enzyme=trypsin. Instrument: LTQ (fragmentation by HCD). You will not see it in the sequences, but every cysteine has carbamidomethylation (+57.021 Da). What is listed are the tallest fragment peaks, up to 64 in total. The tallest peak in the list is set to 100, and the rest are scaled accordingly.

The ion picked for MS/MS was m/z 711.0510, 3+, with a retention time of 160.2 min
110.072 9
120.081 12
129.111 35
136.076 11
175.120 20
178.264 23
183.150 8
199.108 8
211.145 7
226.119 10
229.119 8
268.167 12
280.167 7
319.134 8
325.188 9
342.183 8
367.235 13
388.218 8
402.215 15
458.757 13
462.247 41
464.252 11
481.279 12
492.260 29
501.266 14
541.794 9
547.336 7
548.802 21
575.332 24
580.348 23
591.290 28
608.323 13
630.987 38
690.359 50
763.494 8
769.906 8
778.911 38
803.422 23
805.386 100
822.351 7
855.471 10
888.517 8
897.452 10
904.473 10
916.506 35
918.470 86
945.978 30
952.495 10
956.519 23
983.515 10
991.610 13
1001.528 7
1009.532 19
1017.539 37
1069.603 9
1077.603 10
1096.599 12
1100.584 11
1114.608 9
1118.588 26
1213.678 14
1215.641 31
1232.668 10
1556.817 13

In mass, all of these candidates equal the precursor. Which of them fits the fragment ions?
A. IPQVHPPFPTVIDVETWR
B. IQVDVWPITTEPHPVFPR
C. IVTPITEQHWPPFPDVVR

A
Series b and y, matched ions: 19 for A, 2 for B and 2 for C.

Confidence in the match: 0.99
Explained peaks:
110.07: immonium H
120.08: immonium F
175.12: y1
183.15: a2
199.11: internal-PT
211.15: b2
226.12: internal-PQ
229.12: internal-ID
325.19: internal-PQV
342.18: internal-PPF
458.76: b8++
462.25: y3
547.34: a5
548.80: b10-H2O++
575.33: b5
591.29: y4
608.32: y10++
690.36: y5
769.91: y13-H2O++
778.91: y13++
805.39: y6
888.52: a8
916.51: b8
918.47: y7
952.50: y16-NH3++
1009.53: y17++
1017.54: y8
1096.60: b10-H2O
1100.58: y9-H2O
1114.61: b10
1118.59: y9
1213.68: b11
1215.64: y10
1556.82: y13
Looks chimeric with: QDPPFDMAYITSTHLLER/3 at m/z 712.01, with y7 855.47, y8 956.52, y9 1069.60, y10 1232.67